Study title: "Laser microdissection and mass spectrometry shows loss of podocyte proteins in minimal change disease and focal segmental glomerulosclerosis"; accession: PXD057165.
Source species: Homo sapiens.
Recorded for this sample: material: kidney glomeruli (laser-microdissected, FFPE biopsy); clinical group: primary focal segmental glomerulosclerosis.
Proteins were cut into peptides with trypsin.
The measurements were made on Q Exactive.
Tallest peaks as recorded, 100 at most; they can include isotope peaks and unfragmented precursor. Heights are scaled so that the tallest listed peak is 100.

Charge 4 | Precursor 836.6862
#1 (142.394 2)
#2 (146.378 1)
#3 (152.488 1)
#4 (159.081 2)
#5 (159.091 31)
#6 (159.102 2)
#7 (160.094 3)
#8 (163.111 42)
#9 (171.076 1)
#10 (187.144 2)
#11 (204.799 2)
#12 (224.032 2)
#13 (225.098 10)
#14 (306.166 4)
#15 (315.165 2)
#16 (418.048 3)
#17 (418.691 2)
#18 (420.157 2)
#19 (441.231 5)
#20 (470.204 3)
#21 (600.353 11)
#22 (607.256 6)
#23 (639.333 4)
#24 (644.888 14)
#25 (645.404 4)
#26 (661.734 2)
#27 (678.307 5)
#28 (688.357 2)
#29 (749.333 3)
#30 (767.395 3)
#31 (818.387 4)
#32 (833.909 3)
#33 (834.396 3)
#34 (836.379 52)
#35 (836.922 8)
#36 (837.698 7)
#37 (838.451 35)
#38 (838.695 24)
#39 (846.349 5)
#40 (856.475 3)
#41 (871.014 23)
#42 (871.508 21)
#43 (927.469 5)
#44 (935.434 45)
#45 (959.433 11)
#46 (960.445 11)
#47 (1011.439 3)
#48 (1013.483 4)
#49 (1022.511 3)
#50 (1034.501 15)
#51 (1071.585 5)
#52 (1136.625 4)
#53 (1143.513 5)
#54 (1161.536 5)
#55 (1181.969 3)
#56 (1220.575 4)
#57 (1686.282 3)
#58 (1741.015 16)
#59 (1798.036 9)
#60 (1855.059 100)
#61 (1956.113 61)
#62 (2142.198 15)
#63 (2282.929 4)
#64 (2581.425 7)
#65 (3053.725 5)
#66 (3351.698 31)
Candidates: {"C(cam)SATGSPTPTLEWTGGPGGQLPAK(me)AQIHGGILR(me)": "30%"}
Neutral mass: 3342.716 Da
Peak annotations: 1855.059 y(19); 1956.113 y(20); 159.091 imm W; 871.014 y(17)++; 1741.015 y(17); 2142.198 y(21); 644.888 y(12)++; 1798.036 y(18); 441.231 internal-PTLE; 1071.585 y(21)++; 639.333 internal-PTPTLE; 160.094 imm W iso1; 420.157 b(4)